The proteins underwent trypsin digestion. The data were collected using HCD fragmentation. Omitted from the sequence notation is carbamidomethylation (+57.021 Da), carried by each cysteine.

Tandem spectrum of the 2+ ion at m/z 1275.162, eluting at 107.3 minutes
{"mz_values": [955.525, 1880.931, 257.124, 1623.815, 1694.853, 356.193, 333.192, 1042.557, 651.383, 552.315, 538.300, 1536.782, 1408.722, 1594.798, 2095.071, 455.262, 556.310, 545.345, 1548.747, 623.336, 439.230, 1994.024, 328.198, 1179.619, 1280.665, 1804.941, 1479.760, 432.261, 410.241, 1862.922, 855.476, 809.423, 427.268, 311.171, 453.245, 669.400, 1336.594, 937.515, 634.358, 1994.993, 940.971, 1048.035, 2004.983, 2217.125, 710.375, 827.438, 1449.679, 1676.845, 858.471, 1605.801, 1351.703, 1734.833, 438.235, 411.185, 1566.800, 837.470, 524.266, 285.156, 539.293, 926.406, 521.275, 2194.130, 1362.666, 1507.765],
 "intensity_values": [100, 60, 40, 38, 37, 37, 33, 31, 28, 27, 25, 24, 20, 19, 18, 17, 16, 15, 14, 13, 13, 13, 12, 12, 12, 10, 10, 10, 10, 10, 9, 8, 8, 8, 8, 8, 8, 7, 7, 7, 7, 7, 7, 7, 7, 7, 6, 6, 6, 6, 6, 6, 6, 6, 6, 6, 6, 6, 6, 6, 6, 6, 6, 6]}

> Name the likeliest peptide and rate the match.
AGQVVTIWASGAGATHSPPTDLVWK
Probability correct: 99%

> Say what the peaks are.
{"257.12": "b3", "285.16": "int. GQV", "328.20": "a4", "333.19": "y2", "356.19": "b4", "411.19": "int. PPTD", "427.27": "a5", "432.26": "y3", "438.24": "b5-NH3", "455.26": "b5", "538.30": "b6-H2O", "545.35": "y4", "556.31": "b6", "651.38": "b7-H2O", "669.40": "b7", "837.47": "b8-H2O", "855.48": "b8", "858.47": "y7", "937.52": "y8-H2O", "940.97": "y18^2+", "955.53": "y8", "1042.56": "y9", "1048.04": "y20^2+", "1179.62": "y10", "1280.67": "y11", "1351.70": "y12", "1408.72": "y13", "1479.76": "y14", "1507.77": "b16", "1536.78": "y15", "1566.80": "a17", "1594.80": "b17", "1605.80": "y16-H2O", "1623.82": "y16", "1676.85": "y17-H2O", "1694.85": "y17", "1862.92": "y18-H2O", "1880.93": "y18", "1994.02": "y19", "2004.98": "b21", "2095.07": "y20", "2194.13": "y21", "2217.13": "b23"}

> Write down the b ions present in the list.
b3, b4, b5, b6, b7, b8, b16, b17, b21 and b23.